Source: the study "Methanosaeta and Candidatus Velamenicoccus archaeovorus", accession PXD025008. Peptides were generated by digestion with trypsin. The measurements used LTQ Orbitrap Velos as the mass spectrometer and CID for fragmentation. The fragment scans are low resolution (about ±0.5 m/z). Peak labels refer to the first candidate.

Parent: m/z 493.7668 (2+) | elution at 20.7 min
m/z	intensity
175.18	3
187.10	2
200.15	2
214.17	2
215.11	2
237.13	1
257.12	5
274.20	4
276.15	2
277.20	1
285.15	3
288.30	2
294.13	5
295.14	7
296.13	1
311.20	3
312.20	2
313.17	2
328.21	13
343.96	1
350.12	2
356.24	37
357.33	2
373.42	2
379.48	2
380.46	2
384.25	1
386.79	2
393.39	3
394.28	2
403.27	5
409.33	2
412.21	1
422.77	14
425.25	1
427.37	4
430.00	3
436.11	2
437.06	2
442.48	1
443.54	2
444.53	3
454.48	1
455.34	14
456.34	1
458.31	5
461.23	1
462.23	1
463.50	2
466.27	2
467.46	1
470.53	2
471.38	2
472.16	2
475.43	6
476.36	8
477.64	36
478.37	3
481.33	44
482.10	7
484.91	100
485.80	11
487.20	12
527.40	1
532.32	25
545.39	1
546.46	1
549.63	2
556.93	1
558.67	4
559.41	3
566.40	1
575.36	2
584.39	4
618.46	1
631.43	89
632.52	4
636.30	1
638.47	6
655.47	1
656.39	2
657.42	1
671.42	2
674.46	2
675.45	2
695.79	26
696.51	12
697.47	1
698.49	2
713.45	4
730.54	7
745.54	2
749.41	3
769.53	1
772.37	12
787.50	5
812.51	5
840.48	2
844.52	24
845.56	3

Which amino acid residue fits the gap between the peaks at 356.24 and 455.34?
The spacing comes out at 99.10. That corresponds to valine (V), residue mass 99.07.

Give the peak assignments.
175.18 [y1], 257.12 [b4], 274.20 [y2], 328.21 [a5], 356.24 [b5], 357.33 [b5 13C], 403.27 [y3], 422.77 [y8²⁺], 427.37 [a6], 455.34 [b6], 456.34 [b6 13C], 458.31 [y9²⁺], 484.91 [parent-H2O²⁺], 532.32 [y4], 584.39 [b7], 631.43 [y5], 632.52 [y5 13C], 730.54 [y6], 787.50 [y7], 812.51 [b9], 844.52 [y8], 845.56 [y8 13C]

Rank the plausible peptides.
  AAGGVVEEVR (almost certain)